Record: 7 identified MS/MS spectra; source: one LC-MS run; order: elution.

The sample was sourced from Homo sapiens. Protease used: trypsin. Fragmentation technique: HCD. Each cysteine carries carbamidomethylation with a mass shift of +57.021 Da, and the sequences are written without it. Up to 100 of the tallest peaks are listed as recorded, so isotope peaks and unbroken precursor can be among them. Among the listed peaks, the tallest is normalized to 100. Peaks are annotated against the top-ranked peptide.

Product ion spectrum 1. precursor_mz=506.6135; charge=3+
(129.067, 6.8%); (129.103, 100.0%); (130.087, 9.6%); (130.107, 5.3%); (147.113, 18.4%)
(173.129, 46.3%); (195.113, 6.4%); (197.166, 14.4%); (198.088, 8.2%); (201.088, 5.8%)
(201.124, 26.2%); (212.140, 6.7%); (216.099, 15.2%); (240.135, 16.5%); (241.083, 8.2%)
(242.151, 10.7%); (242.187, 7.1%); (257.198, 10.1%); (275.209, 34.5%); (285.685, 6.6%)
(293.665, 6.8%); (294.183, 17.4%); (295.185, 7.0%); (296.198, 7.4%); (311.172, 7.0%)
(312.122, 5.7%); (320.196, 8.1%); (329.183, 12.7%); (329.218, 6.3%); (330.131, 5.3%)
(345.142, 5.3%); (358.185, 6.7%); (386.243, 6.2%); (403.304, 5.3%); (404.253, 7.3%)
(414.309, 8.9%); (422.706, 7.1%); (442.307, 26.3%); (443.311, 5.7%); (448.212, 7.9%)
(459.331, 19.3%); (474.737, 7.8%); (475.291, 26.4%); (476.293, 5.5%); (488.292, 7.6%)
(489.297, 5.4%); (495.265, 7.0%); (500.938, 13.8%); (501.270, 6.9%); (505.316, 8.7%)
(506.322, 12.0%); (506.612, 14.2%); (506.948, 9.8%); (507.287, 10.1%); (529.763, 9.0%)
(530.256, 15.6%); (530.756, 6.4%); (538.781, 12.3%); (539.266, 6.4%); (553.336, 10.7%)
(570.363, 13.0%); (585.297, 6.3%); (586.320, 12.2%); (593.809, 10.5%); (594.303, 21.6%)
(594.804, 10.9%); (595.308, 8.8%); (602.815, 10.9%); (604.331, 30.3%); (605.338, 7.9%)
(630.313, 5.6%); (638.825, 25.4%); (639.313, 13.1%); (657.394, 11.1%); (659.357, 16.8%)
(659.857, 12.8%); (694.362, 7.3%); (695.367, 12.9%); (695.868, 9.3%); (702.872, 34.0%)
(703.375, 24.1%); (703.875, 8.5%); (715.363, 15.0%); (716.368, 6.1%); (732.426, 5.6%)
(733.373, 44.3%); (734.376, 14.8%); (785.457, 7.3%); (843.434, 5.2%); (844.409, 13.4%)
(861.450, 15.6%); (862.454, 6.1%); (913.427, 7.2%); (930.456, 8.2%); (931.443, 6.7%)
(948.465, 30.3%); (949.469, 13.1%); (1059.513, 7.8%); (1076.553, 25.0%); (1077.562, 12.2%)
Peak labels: 147.11 [y1], 275.21 [y2], 403.30 [y3], 732.43 [y6], 495.27 [y8++], 1076.55 [y9], 538.78 [y9++], 602.82 [y10++], 659.36 [y11++], 702.87 [y12++], 201.12 [b2], 129.10 [y1-H2O], 130.09 [y1-NH3], 257.20 [y2-H2O], 593.81 [y10-H2O++], 594.30 [y10-NH3++], 694.36 [y12-NH3++], 296.20 [b3-H2O], 173.13 [a2], 500.94 [p-NH3+++], 506.61 [p+++], 311.17 [internal SLQ-H2O], 312.12 [internal EEA-H2O], 329.18 [internal SLQ], 330.13 [internal EEA], 345.14 [internal SQE], 386.24 [internal EKK], 130.11 [y1-H2O M+1], 501.27 [p-NH3+++ M+1], 506.95 [p+++ M+1], 507.29 [p+++ M+2], 594.80 [y10-NH3++ M+1], 595.31 [y10-NH3++ M+2], 659.86 [y11++ M+1], 703.38 [y12++ M+1], 703.88 [y12++ M+2], 1077.56 [y9 M+1]
Rank 1: ISLQSQEEAEKKK
Estimated probability: 0.99
Other possibilities: -
Monoisotopic mass: 1516.8097 Da | From protein: NHS-like protein 2 (NHSL2, Q5HYW2) | Position in protein: 985-997 | Order taken from the database: Q6-E7, E8-E10

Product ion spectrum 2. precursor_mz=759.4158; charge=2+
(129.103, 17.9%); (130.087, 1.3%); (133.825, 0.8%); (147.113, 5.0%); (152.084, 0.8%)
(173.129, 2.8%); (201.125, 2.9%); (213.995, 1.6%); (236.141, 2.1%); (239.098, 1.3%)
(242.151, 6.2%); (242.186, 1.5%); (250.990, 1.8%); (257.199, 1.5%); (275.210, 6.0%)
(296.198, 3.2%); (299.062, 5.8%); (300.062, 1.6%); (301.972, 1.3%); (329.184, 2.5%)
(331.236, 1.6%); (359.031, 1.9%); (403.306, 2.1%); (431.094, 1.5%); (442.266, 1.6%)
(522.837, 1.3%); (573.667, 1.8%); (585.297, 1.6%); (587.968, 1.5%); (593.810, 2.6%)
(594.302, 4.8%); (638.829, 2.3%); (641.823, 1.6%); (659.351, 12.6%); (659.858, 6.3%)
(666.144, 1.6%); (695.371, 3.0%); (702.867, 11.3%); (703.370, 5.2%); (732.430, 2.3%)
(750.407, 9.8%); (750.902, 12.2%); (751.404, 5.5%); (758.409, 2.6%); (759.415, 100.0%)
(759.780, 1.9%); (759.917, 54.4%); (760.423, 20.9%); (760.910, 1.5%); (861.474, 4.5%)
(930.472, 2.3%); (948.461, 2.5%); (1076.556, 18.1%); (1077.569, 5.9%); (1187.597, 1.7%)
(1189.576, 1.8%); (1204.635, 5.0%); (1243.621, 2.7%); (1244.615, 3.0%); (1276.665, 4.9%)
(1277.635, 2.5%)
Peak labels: 147.11 [y1], 275.21 [y2], 403.31 [y3], 732.43 [y6], 861.47 [y7], 1076.56 [y9], 1204.64 [y10], 659.35 [y11++], 702.87 [y12++], 201.13 [b2], 442.27 [b4], 1243.62 [b11], 129.10 [y1-H2O], 130.09 [y1-NH3], 257.20 [y2-H2O], 1187.60 [y10-NH3], 593.81 [y10-H2O++], 594.30 [y10-NH3++], 296.20 [b3-H2O], 173.13 [a2], 750.41 [p-H2O++], 750.90 [p-NH3++], 759.42 [p++], 242.15 [internal LQ], 329.18 [internal SLQ], 659.86 [y11++ M+1], 703.37 [y12++ M+1], 751.40 [p-NH3++ M+1], 759.92 [p++ M+1], 760.42 [p++ M+2], 1244.62 [b11 M+1]
Rank 1: ISLQSQEEAEKKK
Estimated probability: 0.99
Other possibilities: -
Monoisotopic mass: 1516.8097 Da | From protein: NHS-like protein 2 (NHSL2, Q5HYW2) | Position in protein: 985-997 | Order taken from the database: S5-Q6, E8-E10

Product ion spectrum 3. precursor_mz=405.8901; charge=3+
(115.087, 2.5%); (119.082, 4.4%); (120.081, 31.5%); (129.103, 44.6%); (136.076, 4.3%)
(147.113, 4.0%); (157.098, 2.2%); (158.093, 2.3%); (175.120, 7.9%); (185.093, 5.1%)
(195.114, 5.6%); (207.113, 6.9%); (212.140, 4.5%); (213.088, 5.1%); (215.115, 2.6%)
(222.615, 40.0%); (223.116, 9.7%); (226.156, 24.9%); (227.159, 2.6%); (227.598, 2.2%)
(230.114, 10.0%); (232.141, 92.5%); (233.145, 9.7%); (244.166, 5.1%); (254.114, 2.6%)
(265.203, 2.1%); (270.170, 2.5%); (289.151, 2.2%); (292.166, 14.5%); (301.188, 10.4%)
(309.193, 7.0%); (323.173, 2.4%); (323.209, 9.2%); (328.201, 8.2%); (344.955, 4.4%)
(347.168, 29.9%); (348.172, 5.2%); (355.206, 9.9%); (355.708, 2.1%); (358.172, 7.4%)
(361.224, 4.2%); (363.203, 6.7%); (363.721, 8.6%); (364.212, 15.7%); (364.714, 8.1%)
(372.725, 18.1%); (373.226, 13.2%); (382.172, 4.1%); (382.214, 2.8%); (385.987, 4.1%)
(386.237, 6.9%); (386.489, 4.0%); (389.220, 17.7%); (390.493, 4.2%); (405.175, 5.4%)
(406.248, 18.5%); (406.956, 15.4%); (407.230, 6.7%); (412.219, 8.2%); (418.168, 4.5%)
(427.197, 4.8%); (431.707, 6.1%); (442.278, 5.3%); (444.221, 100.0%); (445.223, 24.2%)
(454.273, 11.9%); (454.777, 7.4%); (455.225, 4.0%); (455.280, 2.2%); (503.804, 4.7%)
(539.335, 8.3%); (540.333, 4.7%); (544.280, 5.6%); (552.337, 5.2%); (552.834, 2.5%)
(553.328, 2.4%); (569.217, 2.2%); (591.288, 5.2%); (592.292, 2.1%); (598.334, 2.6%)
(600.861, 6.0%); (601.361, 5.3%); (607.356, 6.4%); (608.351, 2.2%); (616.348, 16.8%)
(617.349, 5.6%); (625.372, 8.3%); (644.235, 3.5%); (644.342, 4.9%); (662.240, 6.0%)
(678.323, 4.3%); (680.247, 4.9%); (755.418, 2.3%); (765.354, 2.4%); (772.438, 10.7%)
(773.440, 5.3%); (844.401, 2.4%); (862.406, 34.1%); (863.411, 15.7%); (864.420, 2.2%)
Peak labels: 175.12 [y1], 232.14 [y2], 347.17 [y3], 444.22 [y4], 222.62 [y4++], 591.29 [y5], 678.32 [y6], 765.35 [y7], 862.41 [y8], 431.71 [y8++], 544.28 [y10++], 226.16 [b2], 625.37 [b6], 772.44 [b7], 158.09 [y1-NH3], 215.12 [y2-NH3], 427.20 [y4-NH3], 844.40 [y8-H2O], 607.36 [b6-H2O], 755.42 [b7-NH3], 157.10 [internal PS-CO], 185.09 [internal PS], 213.09 [internal PD], 323.21 [internal PKP], 644.34 [internal PKPSSF], 120.08 [imm(F)], 223.12 [y4++ M+1], 227.16 [b2 M+1], 233.15 [y2 M+1], 348.17 [y3 M+1], 445.22 [y4 M+1], 592.29 [y5 M+1], 773.44 [b7 M+1], 863.41 [y8 M+1], 864.42 [y8 M+2]
Rank 1: KPKPSSFPDGR
Estimated probability: 0.99
Other possibilities: -
Monoisotopic mass: 1214.6408 Da | From protein: NHS-like protein 2 (NHSL2, Q5HYW2) | Position in protein: 926-936 | Order taken from the database: none

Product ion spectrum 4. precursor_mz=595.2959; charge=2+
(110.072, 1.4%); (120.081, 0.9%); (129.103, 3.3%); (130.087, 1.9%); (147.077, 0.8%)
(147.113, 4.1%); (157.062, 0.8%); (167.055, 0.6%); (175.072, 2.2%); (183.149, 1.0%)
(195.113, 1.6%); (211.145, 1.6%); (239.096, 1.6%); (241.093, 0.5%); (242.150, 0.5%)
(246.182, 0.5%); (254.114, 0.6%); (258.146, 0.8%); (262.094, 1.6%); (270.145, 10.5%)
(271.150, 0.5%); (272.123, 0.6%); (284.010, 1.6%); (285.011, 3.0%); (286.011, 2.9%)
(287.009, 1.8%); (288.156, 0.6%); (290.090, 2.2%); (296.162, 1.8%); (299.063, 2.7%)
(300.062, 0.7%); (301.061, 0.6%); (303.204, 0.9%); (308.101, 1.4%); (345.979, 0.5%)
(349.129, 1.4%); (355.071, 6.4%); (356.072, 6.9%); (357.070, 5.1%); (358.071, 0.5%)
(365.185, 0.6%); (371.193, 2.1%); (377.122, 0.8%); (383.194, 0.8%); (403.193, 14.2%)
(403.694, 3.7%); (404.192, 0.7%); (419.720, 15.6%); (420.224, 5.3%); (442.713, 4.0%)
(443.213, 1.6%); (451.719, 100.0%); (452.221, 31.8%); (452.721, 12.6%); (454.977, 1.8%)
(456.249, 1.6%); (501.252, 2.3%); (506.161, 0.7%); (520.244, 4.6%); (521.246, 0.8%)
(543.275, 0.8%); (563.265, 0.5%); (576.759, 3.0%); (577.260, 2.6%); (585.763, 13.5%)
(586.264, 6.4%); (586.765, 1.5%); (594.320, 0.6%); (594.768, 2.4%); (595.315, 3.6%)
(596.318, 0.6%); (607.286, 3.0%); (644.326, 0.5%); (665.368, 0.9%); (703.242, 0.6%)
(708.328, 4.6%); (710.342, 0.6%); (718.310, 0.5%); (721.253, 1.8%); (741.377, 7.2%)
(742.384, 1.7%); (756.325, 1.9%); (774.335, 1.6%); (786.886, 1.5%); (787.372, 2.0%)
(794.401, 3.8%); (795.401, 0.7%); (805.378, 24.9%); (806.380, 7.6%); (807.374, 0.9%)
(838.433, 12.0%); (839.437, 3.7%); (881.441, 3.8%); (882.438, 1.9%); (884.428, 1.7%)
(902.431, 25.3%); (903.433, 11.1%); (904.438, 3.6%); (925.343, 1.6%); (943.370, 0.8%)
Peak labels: 147.11 [y1], 520.24 [y4], 708.33 [y6], 805.38 [y7], 403.19 [y7++], 902.43 [y8], 451.72 [y8++], 175.07 [b2], 288.16 [b3], 129.10 [y1-H2O], 130.09 [y1-NH3], 258.15 [y2-H2O], 456.25 [y4-CH4SO], 644.33 [y6-CH4SO], 741.38 [y7-CH4SO], 787.37 [y7-H2O], 371.19 [y7-CH4SO++], 838.43 [y8-CH4SO], 884.43 [y8-H2O], 419.72 [y8-CH4SO++], 442.71 [y8-H2O++], 157.06 [b2-H2O], 270.15 [b3-H2O], 147.08 [a2], 183.15 [internal LP-CO], 195.11 [internal PP], 211.15 [internal LP], 296.16 [internal PPT], 383.19 [internal PPTS], 271.15 [b3-H2O M+1], 403.69 [y7++ M+1], 404.19 [y7++ M+2], 420.22 [y8-CH4SO++ M+1], 443.21 [y8-H2O++ M+1], 452.22 [y8++ M+1], 452.72 [y8++ M+2], 521.25 [y4 M+1], 742.38 [y7-CH4SO M+1], 806.38 [y7 M+1], 839.44 [y8-CH4SO M+1], 903.43 [y8 M+1], 904.44 [y8 M+2]
Rank 1: SSLPPTSPM[+15.9949]EK
Estimated probability: 0.99
Other possibilities: -
Monoisotopic mass: 1188.5696 Da | From protein: NHS-like protein 2 (NHSL2, Q5HYW2) | Position in protein: 753-763 | Order taken from the database: T6-S7, P8-E10

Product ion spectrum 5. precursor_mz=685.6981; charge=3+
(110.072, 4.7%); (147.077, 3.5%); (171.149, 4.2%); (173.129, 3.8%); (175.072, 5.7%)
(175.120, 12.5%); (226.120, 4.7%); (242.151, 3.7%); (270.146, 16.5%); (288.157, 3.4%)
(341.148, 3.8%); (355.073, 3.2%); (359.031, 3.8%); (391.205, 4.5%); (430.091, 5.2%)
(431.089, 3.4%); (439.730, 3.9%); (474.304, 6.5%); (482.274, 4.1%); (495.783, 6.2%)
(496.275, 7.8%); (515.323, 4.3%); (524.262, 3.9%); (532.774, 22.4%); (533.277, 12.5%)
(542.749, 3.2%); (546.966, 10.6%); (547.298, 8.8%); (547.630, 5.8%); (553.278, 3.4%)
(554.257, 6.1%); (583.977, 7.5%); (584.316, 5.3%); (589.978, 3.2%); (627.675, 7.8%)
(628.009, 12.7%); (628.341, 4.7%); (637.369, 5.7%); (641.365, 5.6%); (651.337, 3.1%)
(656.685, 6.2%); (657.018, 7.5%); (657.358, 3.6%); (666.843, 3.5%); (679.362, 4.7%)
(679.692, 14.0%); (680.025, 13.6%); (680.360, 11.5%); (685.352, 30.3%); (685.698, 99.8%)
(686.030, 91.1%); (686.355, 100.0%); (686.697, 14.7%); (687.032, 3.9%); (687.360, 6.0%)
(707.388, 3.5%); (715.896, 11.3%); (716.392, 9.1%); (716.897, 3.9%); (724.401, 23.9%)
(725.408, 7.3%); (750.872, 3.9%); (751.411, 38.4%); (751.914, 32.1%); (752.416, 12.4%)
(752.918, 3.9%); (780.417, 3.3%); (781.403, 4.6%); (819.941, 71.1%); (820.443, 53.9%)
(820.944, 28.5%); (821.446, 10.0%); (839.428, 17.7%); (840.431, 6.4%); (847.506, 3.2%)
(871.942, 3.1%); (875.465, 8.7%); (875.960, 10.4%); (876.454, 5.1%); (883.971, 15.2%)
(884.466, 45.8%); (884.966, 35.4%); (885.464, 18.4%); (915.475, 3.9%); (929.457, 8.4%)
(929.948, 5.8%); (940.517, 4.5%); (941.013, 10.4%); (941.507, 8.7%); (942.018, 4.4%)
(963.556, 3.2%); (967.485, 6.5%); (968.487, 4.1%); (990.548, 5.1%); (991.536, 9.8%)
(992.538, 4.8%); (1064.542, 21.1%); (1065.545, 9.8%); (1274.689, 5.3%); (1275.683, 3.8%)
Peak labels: 175.12 [y1], 474.30 [y4], 637.37 [y5], 724.40 [y6], 839.43 [y7], 967.49 [y8], 1064.54 [y9], 532.77 [y9++], 1274.69 [y11], 715.90 [y12++], 751.41 [y13++], 819.94 [y14++], 884.47 [y15++], 589.98 [y15+++], 941.01 [y16++], 627.68 [y16+++], 656.69 [y17+++], 175.07 [b2], 288.16 [b3], 554.26 [b5], 781.40 [b7], 391.21 [b7++], 439.73 [b8++], 991.54 [b9], 496.28 [b9++], 524.26 [y9-NH3++], 707.39 [y12-NH3++], 875.47 [y15-H2O++], 875.96 [y15-NH3++], 270.15 [b3-H2O], 147.08 [a2], 679.69 [p-H2O+++], 685.70 [p+++], 226.12 [internal PQ], 341.15 [internal PQD], 110.07 [imm(H)], 533.28 [y9++ M+1], 628.01 [y16+++ M+1], 628.34 [y16+++ M+2], 657.02 [y17+++ M+1], 657.36 [y17+++ M+2], 680.03 [p-H2O+++ M+1], 680.36 [p-H2O+++ M+2], 686.03 [p+++ M+1], 716.39 [y12++ M+1], 716.90 [y12++ M+2], 725.41 [y6 M+1], 751.91 [y13++ M+1], 752.42 [y13++ M+2], 752.92 [y13++ M+3], 820.44 [y14++ M+1], 820.94 [y14++ M+2], 821.45 [y14++ M+3], 840.43 [y7 M+1], 876.45 [y15-NH3++ M+1], 884.97 [y15++ M+1], 885.46 [y15++ M+2], 941.51 [y16++ M+1], 968.49 [y8 M+1], 992.54 [b9 M+1], 1065.55 [y9 M+1], 1275.68 [y11 M+1]
Rank 1: SSIQ[+0.9840]HARPLPQDSYTVVR
Estimated probability: 0.99
Other possibilities: -
Monoisotopic mass: 2054.0545 Da | From protein: NHS-like protein 2 (NHSL2, Q5HYW2) | Position in protein: 908-925 | Order taken from the database: T15-V17

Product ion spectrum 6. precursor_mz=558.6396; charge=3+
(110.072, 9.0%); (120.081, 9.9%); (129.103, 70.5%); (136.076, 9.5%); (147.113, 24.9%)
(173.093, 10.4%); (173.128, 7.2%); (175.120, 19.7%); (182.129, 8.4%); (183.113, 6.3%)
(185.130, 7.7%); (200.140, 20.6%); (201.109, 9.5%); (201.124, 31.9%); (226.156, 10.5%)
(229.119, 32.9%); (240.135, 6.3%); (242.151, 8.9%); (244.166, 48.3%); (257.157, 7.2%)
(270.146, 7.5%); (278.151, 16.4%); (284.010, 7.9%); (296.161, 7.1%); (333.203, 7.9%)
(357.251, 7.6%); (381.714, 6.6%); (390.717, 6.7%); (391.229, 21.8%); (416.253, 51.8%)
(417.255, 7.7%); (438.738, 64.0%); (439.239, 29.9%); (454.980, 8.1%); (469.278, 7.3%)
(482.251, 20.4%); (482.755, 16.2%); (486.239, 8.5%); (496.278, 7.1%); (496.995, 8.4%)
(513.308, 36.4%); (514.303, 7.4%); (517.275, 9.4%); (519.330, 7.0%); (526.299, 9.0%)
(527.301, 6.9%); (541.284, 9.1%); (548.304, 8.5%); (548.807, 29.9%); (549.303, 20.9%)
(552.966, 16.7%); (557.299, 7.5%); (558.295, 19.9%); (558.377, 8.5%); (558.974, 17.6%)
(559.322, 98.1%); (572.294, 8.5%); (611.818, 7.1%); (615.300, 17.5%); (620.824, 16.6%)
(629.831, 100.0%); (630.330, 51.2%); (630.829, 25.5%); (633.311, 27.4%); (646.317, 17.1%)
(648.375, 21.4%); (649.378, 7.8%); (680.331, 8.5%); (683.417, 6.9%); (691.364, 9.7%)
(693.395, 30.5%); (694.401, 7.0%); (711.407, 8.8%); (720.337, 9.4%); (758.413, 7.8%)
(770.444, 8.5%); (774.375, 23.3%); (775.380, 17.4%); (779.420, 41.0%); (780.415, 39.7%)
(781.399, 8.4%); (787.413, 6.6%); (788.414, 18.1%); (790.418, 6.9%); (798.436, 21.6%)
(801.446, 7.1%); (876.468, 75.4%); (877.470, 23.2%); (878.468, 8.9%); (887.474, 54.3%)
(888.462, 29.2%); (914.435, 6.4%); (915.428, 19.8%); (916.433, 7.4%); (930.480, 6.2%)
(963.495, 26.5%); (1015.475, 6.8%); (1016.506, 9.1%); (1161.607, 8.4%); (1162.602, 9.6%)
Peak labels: 147.11 [y1], 244.17 [y2], 391.23 [y3], 519.33 [y4], 648.38 [y5], 779.42 [y6], 876.47 [y7], 438.74 [y7++], 963.50 [y8], 482.25 [y8++], 1161.61 [y10], 629.83 [y11++], 416.25 [b4], 513.31 [b5], 257.16 [b5++], 711.41 [b7], 798.44 [b8], 129.10 [y1-H2O], 226.16 [y2-H2O], 572.29 [y10-H2O++], 620.82 [y11-H2O++], 496.28 [b5-NH3], 693.40 [b7-H2O], 390.72 [b8-H2O++], 770.44 [a8], 552.97 [p-NH3+++], 173.13 [internal SL-CO], 183.11 [internal SL-H2O], 201.12 [internal SL], 278.15 [internal PPT-H2O], 296.16 [internal PPT], 486.24 [internal PMEK], 633.31 [internal PMEKF], 120.08 [imm(F)], 417.26 [b4 M+1], 439.24 [y7++ M+1], 482.76 [y8++ M+1], 630.33 [y11++ M+1], 630.83 [y11++ M+2], 649.38 [y5 M+1], 694.40 [b7-H2O M+1], 877.47 [y7 M+1], 878.47 [y7 M+2], 1162.60 [y10 M+1]
Rank 1: KSSLPPTSPMEKFPK
Estimated probability: 0.99
Other possibilities: -
Monoisotopic mass: 1672.8858 Da | From protein: NHS-like protein 2 (NHSL2, Q5HYW2) | Position in protein: 752-766 | Order taken from the database: K1-L4, P6-T7

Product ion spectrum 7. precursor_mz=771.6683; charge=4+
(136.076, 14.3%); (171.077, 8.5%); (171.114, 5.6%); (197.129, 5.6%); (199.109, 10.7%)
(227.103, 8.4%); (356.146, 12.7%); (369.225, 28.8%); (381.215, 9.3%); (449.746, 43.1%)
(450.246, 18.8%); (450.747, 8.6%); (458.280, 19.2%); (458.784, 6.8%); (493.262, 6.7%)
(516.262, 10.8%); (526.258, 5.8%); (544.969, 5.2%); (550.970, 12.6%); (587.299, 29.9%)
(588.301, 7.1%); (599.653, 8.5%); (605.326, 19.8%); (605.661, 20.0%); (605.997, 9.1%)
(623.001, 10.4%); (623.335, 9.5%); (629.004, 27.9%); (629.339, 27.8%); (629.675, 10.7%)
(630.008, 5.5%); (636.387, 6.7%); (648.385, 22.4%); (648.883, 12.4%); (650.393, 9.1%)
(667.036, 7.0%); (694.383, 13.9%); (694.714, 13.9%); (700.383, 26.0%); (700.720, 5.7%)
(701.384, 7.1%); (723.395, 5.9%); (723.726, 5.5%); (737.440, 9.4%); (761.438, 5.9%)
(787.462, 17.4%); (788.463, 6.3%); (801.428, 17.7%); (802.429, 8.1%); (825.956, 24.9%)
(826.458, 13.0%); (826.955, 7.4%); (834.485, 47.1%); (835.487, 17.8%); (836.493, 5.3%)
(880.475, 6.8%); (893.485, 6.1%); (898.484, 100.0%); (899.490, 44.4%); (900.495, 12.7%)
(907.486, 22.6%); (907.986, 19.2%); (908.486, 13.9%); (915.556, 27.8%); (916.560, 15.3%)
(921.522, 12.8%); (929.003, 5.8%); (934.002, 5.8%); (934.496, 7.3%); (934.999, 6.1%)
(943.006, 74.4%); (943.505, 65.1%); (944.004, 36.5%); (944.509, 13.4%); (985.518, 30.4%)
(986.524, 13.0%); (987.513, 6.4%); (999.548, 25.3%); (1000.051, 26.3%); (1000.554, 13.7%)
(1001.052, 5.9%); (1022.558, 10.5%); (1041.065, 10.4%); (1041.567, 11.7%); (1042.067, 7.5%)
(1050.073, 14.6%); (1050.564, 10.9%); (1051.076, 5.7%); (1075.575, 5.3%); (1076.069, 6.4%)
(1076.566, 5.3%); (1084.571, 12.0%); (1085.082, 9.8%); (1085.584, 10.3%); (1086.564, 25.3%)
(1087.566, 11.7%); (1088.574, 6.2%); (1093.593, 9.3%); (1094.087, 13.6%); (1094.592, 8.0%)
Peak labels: 369.23 [y3], 516.26 [y4], 587.30 [y5], 700.38 [y6], 801.43 [y7], 898.48 [y8], 449.75 [y8++], 985.52 [y9], 493.26 [y9++], 1086.56 [y10], 787.46 [b7], 915.56 [b8], 458.28 [b8++], 648.39 [b12++], 761.44 [b14++], 825.96 [b15++], 550.97 [b15+++], 907.49 [b16++], 605.33 [b16+++], 943.01 [b17++], 629.00 [b17+++], 999.55 [b18++], 1050.07 [b19++], 1093.59 [b20++], 636.39 [y6-CH4SO], 834.49 [y8-CH4SO], 880.48 [y8-H2O], 921.52 [y9-CH4SO], 934.00 [b17-H2O++], 934.50 [b17-NH3++], 1041.07 [b19-H2O++], 171.11 [internal PT-CO], 197.13 [internal VP], 199.11 [internal PT], 227.10 [internal PE], 356.15 [internal PEE], 381.22 [internal PPSV], 136.08 [imm(Y)], 450.25 [y8++ M+1], 450.75 [y8++ M+2], 458.78 [b8++ M+1], 588.30 [y5 M+1], 605.66 [b16+++ M+1], 606.00 [b16+++ M+2], 629.34 [b17+++ M+1], 629.68 [b17+++ M+2], 630.01 [b17+++ M+3], 648.88 [b12++ M+1], 701.38 [y6 M+1], 788.46 [b7 M+1], 802.43 [y7 M+1], 826.46 [b15++ M+1], 826.96 [b15++ M+2], 835.49 [y8-CH4SO M+1], 836.49 [y8-CH4SO M+2], 899.49 [y8 M+1], 900.50 [y8 M+2], 907.99 [b16++ M+1], 908.49 [b16++ M+2], 916.56 [b8 M+1], 935.00 [b17-NH3++ M+1], 943.51 [b17++ M+1], 944.00 [b17++ M+2], 944.51 [b17++ M+3], 986.52 [y9 M+1], 1000.05 [b18++ M+1], 1000.55 [b18++ M+2], 1001.05 [b18++ M+3], 1041.57 [b19-H2O++ M+1], 1042.07 [b19-H2O++ M+2], 1087.57 [y10 M+1], 1088.57 [y10 M+2], 1094.09 [b20++ M+1], 1094.59 [b20++ M+2]
Rank 1: RPPSLVHKPPSVPEEYALTSPTLAM[+15.9949]PPR
Estimated probability: 0.99
Other possibilities: -
Monoisotopic mass: 3082.6274 Da | From protein: NHS-like protein 2 (NHSL2, Q5HYW2) | Position in protein: 880-907 | Order taken from the database: R1-H7, P9-V12, P13-E14, P26-R28